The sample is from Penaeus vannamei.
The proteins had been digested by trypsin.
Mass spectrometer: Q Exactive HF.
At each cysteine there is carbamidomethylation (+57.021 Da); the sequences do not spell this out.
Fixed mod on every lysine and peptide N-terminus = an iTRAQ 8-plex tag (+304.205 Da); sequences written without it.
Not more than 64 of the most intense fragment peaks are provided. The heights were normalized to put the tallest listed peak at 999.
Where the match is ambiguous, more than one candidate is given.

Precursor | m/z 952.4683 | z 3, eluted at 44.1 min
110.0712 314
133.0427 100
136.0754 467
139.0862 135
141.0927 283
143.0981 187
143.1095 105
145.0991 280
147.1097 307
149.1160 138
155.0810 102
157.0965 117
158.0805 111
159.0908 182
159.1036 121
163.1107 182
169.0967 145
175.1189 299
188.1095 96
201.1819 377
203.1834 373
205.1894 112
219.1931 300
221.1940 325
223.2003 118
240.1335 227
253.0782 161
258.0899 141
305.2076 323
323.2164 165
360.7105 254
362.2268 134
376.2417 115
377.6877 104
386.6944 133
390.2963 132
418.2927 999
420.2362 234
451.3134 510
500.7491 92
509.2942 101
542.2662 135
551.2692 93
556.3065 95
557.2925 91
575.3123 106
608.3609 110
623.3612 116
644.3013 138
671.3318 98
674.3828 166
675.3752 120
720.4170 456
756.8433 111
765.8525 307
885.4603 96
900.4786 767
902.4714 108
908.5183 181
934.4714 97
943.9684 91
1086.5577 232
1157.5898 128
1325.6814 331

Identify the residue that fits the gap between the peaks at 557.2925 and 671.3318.
That is a gap of 114.0393, so it matches asparagine (N) (residue mass 114.0429).

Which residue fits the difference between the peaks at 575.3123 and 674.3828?
Gap 99.0705: valine (V), residue mass 99.0684.

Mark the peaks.
y8 at 900.4786, y12 at 1325.6814, imm. H at 110.0712, b11^2+ at 765.8525, y1 at 175.1189, b1 at 420.2362, y9 at 1086.5577, int(PAA) at 240.1335, imm. W at 159.0908, y6 at 674.3828, b9^2+ at 644.3013, b7-H2O^2+ at 542.2662, b4^2+ at 386.6944, y10 at 1157.5898, b11-H2O^2+ at 756.8433, y5 at 575.3123, b4-H2O^2+ at 377.6877, b3 at 671.3318, b5 at 885.4603, b7^2+ at 551.2692, b6^2+ at 500.7491, b2 at 557.2925

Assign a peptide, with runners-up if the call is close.
N(+0.98)HNTIDTADQDPAAWPEVAEISR
Confidence in the match: 98%
Other candidates: none

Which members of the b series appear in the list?
b1, b2, b3, b4, b5, b6, b7, b9 and b11.

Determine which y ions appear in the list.
y1, y5, y6, y8, y9, y10 and y12.

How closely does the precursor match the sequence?
From the calculated m/z, 952.4632, an error of +5.4 ppm follows.